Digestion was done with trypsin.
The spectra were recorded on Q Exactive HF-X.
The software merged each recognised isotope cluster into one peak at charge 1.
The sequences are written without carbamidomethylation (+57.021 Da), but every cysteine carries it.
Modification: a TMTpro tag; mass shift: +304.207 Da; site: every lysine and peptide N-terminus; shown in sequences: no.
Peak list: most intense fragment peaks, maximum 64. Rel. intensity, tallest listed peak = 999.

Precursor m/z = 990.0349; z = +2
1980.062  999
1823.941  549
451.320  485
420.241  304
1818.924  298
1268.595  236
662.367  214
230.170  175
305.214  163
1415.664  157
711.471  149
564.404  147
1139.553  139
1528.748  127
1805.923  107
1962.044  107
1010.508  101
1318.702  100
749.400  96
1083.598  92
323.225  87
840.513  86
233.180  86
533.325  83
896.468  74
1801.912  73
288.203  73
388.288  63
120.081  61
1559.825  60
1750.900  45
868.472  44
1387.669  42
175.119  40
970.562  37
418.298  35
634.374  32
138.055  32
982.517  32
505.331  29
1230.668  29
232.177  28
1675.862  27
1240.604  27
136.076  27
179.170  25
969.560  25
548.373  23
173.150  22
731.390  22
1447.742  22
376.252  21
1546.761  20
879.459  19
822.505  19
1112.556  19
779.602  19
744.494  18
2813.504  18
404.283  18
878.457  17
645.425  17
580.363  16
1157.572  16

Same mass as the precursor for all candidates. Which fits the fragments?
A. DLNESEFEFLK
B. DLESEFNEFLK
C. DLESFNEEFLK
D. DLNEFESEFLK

C (DLESFNEEFLK). b and y ions matched: 11 for A, 15 for B, 18 for C and 11 for D.

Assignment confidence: 99%
Fragment matches:
  451.32 y1
  420.24 b1
  1268.60 b8
  662.37 b3
  305.21 cleaved tag
  1415.66 b9
  711.47 y3
  564.40 y2
  1139.55 b7
  1528.75 b10
  1010.51 b6
  749.40 b4
  1083.60 y6
  840.51 y4
  533.33 b2
  896.47 b5
  120.08 imm. F
  1559.83 y10
  868.47 a5
  1387.67 a9
  634.37 a3
  982.52 a6
  505.33 a2
  1230.67 y7
  1240.60 a8
  969.56 y5
  731.39 b4-H2O
  822.51 y4-H2O
  878.46 b5-H2O